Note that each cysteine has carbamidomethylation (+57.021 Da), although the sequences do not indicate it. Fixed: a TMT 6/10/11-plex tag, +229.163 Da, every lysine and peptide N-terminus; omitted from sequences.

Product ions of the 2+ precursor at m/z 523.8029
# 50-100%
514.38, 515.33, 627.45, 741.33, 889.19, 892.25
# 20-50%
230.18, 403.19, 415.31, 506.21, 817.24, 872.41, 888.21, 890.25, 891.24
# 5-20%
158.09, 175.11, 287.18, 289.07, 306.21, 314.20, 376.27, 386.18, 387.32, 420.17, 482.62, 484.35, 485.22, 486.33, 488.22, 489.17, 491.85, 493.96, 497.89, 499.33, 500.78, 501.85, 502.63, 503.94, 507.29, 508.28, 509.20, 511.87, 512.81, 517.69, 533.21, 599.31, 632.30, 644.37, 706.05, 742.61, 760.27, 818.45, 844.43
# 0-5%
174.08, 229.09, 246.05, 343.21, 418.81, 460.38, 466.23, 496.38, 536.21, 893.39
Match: GQVINMR
Confidence: 99%
PTMs: only the fixed ones | Calculated monoisotopic mass: 1045.5905 Da | Precursor error: +0.7 ppm | Intensity explained: 43% | Taxon: Homo sapiens | Precursor neutral mass: 1045.591 Da | Order not fixed by the main ion series: none
Identified fragments:
- y1-NH3, 158.09
- y1, 175.11
- b1, 287.18
- y2-NH3, 289.07
- y2, 306.21
- y3-NH3, 403.19
- b2, 415.31
- y3, 420.17
- a3, 486.33
- b3-H2O, 496.38
- b3, 514.38
- y4, 533.21
- b4, 627.45
- y5, 632.30
- b5, 741.33
- y6, 760.27
- a6, 844.43
- b6, 872.41

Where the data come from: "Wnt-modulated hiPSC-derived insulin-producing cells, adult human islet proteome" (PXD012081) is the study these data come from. The sample was prepared from Homo sapiens. Sample conditions: run type: fraction series; material: hiPSC-derived pancreatic endocrine cells and adult pancreatic islets (mixed in TMT pool); extract: basic pH reversed-phase peptide fraction. Digestion enzyme: trypsin. The mass spectrometer used was Orbitrap Fusion, with CID as the fragmentation method. Low-resolution MS/MS; allow 0.5 m/z on fragment masses.